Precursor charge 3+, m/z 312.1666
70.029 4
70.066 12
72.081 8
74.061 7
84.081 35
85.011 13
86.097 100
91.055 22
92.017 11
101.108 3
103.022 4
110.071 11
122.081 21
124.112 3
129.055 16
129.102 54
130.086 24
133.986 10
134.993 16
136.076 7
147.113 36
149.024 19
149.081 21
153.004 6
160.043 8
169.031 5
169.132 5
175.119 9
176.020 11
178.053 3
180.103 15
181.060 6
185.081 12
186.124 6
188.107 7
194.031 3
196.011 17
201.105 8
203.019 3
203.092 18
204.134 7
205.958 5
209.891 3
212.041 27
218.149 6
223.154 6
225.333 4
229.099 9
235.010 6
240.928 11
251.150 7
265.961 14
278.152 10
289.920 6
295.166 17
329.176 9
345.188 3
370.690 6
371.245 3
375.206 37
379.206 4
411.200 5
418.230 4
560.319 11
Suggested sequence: LM(+15.99)NGKPMK
ID confidence: almost certain
Other possibilities: n/a
Chemical formula: C39H71N11O11S2 | Theoretical neutral mass: 933.4776 Da | Precursor mass error: +0.4 ppm | Matched intensity: 43% | Backbone bonds with an ion: 5 of 7 | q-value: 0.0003 | Protein match: Plasma membrane ATPase 1 (PMA1, P05030) | Position in protein: 885-892 | Order not fixed by the main ion series: M2-N3, G4-K5
Peak annotations:
P immonium: 70.066
y(1)++: 74.061
K-NH3 immonium: 84.081
L/I immonium: 86.097
K immonium: 101.108
y(1)-H2O: 129.102
y(1)-NH3: 130.086
y(1): 147.113
y(3)++: 188.107
y(2): 278.152
b(6)++: 329.176
y(3): 375.206
y(7)-CH4SO++: 379.206
y(7)++: 411.200
y(5): 560.319

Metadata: The study's record names Chlamydomonas reinhardtii and Saccharomyces cerevisiae. Experimental condition: material: cell lysate; medium: full medium with 2% glucose; extract: GFP-Trap co-immunoprecipitation, on-bead tryptic digest. Protease used: trypsin. Acquired on Q Exactive HF. The peak lists were processed by MaxQuant, which moves fragments of known charge to their 1+ m/z.